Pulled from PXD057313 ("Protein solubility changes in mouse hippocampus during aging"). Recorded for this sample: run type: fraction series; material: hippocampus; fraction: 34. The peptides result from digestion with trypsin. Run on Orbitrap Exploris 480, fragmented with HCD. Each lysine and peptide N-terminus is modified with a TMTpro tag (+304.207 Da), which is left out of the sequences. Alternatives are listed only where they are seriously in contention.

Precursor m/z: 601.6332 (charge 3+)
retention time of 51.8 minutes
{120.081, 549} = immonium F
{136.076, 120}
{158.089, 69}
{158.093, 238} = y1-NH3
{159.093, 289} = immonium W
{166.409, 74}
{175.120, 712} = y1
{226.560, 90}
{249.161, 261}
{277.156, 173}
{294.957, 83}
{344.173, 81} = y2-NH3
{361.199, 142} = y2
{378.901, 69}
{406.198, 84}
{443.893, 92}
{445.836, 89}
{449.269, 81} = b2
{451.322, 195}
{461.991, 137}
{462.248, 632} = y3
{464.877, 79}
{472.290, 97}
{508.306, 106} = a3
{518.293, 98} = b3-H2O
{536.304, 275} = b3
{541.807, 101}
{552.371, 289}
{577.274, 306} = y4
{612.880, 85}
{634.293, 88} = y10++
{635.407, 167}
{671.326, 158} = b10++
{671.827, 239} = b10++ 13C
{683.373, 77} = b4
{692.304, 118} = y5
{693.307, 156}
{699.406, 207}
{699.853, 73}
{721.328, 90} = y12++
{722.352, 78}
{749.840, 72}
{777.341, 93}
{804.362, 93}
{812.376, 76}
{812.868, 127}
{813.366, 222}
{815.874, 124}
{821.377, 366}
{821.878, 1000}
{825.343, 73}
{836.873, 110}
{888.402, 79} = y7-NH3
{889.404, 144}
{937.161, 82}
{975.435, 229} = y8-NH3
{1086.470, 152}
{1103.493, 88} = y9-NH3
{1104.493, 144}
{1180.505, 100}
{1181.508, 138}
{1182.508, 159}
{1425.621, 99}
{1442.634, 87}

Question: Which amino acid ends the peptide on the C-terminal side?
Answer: R, that is, arginine.

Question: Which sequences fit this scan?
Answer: GSSFQSGRDDTWR
Certainty: almost certain, 99%
Also possible: none

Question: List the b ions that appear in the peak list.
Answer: b2, b3, b4 and b10.

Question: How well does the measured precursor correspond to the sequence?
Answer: m/z (calc) = 601.6295; error = +6.1 ppm.